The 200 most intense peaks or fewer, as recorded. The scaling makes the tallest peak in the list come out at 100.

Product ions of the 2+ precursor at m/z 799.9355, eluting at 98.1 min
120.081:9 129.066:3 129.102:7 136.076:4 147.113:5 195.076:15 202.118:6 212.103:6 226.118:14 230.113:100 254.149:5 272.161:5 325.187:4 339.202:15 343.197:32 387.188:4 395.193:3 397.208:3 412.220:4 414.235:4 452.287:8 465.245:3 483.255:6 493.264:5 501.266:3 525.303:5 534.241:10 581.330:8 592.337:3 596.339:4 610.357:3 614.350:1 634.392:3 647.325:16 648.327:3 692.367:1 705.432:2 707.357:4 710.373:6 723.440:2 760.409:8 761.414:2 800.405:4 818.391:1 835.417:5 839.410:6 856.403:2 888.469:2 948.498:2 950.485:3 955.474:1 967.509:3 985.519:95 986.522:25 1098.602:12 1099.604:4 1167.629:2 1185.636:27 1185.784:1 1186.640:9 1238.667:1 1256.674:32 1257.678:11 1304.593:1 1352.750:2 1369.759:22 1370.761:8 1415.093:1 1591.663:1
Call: TQLASLPQIIEEEK
Match probability: 0.99
Other candidates: none in contention
Monoisotopic mass: 1597.8563 Da; Error: +0.1 ppm; Backbone bonds with an ion: 10 of 13; Protein match: DNA replication ATP-dependent helicase/nuclease DNA2 (DNA2, P51530); Location: 378-391; Protein's organism: Homo sapiens; Measured neutral mass: 1597.856 Da
What each peak is: {"129.102": "y1-H2O", "147.113": "y1", "202.118": "a2", "212.103": "b2-H2O", "226.118": "int. PQ", "230.113": "b2", "254.149": "int. LAS-H2O", "272.161": "int. LAS", "325.187": "b3-H2O", "339.202": "int. LPQ", "343.197": "b3", "387.188": "y3-H2O", "397.208": "b4-NH3", "414.235": "b4", "452.287": "int. LPQI", "483.255": "b5-H2O", "493.264": "y8++", "501.266": "b5", "534.241": "y4", "581.330": "int. PQIIE", "596.339": "b6-H2O", "614.350": "b6", "647.325": "y5", "648.327": "y5 M+1", "710.373": "int. PQIIEE", "760.409": "y6", "761.414": "y6 M+1", "888.469": "y7", "967.509": "y8-H2O", "985.519": "y8", "986.522": "y8 M+1", "1098.602": "y9", "1099.604": "y9 M+1", "1167.629": "y10-H2O", "1185.636": "y10", "1186.640": "y10 M+1", "1238.667": "y11-H2O", "1256.674": "y11", "1257.678": "y11 M+1", "1369.759": "y12", "1370.761": "y12 M+1"}

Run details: Species of origin: Homo sapiens. Conditions of this sample: strain: MDA-MB-231; material: cell lysate; extract: RNA pull-down with biotinylated antisense probe, on-bead tryptic digest. Protease: trypsin. Fragmentation was carried out by HCD, with Orbitrap Exploris 480 as the instrument.